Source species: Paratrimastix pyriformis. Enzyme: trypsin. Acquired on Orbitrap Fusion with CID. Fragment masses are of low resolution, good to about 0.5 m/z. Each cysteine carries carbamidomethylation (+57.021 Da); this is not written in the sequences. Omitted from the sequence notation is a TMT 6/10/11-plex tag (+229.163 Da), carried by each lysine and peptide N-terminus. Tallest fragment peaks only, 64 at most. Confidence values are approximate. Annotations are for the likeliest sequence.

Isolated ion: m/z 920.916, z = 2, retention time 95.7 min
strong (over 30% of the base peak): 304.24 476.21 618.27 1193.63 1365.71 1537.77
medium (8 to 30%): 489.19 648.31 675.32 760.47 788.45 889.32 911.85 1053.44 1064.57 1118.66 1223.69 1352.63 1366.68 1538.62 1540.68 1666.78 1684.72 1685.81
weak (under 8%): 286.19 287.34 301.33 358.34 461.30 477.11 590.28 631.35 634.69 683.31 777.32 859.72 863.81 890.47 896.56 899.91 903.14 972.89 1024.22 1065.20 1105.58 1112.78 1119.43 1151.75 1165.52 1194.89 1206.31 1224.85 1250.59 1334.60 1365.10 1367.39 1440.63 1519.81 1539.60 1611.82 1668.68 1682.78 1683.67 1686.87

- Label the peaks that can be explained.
  y2+ 304.24; y4+ 476.21; y6+ 648.31; y7+ 777.32; y9+ 1053.44; y11+ 1223.69; y12+ 1352.63; y14+ 1540.68; b1+ 301.33; b2+ 358.34; b3+ 489.19; b4+ 618.27; b5+ 675.32; b6+ 788.45; b8+ 1064.57; b9+ 1193.63; b10+ 1250.59; b11+ 1365.71; b13+ 1537.77; b14+ 1666.78; y2-H2O+ 286.19; y6-NH3+ 631.35; y12-H2O+ 1334.60; b13-H2O+ 1519.81; a3+ 461.30; a4+ 590.28; a6+ 760.47; precursor-H2O++ 911.85; y4+ iso1 477.11; y11+ iso1 1224.85; b11+ iso1 1366.68; b13+ iso1 1538.62

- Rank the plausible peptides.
  AGMEGLEFEGDGDER (very strong, 99%)